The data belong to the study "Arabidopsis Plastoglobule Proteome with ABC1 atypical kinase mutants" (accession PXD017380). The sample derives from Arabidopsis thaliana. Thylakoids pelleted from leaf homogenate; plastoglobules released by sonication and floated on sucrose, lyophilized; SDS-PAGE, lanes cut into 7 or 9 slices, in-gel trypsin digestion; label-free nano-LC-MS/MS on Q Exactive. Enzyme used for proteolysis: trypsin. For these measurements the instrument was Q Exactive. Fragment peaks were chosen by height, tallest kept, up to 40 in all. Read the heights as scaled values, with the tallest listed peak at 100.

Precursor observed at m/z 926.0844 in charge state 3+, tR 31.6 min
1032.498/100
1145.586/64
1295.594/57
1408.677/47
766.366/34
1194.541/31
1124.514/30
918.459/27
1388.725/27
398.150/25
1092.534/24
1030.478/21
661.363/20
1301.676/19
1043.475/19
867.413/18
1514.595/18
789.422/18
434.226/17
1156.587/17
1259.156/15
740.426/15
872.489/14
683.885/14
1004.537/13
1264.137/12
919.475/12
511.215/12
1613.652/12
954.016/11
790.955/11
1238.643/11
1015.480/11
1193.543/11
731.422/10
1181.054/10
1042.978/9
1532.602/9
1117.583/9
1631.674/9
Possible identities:
1. EGNDLYM[+15.9949]EM[+31.9898]KESGVINEQNLAESK (45%)
2. EGNDLYM[+15.9949]EM[+31.9898]KESGVINEQNIAESK (45%)
Measured neutral mass: 2775.231 Da
Identified fragments (best match):
434.226 y_4
511.215 b_5-H2O
661.363 y_6
789.422 y_7
918.459 y_8
1015.480 y_9-NH3
1032.498 y_9
1042.978 y_18²⁺
1043.475 y_18²⁺ iso1
1124.514 y_19²⁺
1145.586 y_10
1181.054 y_20²⁺
1295.594 y_22²⁺
1301.676 y_12
1388.725 y_13
1514.595 b_13-H2O
1532.602 b_13
1613.652 b_14-H2O
1631.674 b_14